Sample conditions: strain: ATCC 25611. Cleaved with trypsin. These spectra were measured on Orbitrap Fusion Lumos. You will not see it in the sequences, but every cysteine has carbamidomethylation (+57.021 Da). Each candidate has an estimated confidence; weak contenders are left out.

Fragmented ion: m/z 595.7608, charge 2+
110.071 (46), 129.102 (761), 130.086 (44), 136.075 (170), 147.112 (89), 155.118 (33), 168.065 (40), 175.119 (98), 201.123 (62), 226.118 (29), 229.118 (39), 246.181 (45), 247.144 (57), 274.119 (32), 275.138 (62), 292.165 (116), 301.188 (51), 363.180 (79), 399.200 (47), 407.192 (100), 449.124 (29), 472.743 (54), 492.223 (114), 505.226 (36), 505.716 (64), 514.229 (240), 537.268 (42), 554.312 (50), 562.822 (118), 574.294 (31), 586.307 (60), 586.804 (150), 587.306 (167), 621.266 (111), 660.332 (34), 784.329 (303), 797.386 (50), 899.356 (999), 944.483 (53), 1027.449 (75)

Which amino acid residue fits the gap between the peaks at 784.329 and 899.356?
The gap equals 115.027 and corresponds to aspartate (D), which has a residue mass of 115.027.

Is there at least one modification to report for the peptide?
Negative.

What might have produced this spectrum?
{"YKDYEEGMR": "99%"}

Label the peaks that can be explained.
899.36,y(7)
784.33,y(6)
514.23,y(8) 2+
136.08,imm Y
292.17,b(2)
492.22,y(4)
621.27,y(5)
407.19,b(3)
175.12,y(1)
363.18,y(3)
1027.45,y(8)
505.72,y(8)-NH3 2+
275.14,b(2)-NH3
505.23,y(8)-H2O 2+

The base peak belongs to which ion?
The peak at m/z 899.356 is y(7): the last 7 residues (DYEEGMR), charge 1+.

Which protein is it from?
Thiol:disulfide interchange protein DsbD (PIOMA14_I_1931, A0A0T7AN77), residues 564 to 572 (shared; other genes: 12).

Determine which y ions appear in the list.
y1, y3, y4, y5, y6, y7 and y8.